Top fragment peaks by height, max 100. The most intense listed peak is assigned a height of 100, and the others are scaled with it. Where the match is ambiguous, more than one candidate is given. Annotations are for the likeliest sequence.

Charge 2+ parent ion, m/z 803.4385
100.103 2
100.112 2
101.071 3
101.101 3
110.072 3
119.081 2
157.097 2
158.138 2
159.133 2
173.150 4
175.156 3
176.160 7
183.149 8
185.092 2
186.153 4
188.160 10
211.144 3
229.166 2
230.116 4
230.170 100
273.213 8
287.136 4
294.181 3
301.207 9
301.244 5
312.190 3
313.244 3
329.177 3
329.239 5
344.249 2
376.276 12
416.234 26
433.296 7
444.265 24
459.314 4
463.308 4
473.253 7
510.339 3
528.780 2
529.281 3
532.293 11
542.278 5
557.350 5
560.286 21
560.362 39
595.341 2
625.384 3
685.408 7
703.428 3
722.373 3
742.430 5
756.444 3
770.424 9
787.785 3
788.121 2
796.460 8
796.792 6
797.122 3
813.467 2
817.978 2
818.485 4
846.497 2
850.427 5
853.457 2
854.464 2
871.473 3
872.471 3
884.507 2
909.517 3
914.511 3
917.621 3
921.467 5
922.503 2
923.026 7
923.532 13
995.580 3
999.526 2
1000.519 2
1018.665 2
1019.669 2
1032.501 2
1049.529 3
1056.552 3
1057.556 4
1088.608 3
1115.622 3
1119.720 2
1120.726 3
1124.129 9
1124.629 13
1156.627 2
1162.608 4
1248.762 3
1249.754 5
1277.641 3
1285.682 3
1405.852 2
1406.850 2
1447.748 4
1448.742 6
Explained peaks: 230.170 (intact tag); 444.265 (b2+); 376.276 (y1+); 433.296 (y2+); 685.408 (b4+); 301.244 (a1+); 921.467 (y7+); 850.427 (y6+); 329.239 (b1+); 557.350 (b3+); 1162.608 (y9+); 101.071 (imm Q); 1277.641 (y10+); 722.373 (y4+); 1049.529 (y8+); 756.444 (b5+); 813.467 (b6+); 884.507 (b7+); 1032.501 (y8-NH3+)
Peptide: [+229.1629]-VDIQAGAC[+57.0215]EGK[+229.1629] (99%)
Modifications: a TMT 6/10/11-plex tag on the N-terminus, carbamidomethylation on C8 and a TMT 6/10/11-plex tag on K11
Chemical formula: C62[13C]8H118N16[15N]2O22S
Bond coverage: 9 of 10
Precursor neutral mass: 1604.862 Da

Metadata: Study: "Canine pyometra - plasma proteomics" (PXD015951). In terms of species, the sample is from Canis lupus familiaris. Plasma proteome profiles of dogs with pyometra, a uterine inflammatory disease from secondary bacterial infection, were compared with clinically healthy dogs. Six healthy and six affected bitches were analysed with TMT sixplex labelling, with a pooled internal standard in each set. Conditions of this sample: material: blood plasma. Proteolysis was carried out with trypsin. Which instrument? Q Exactive Plus.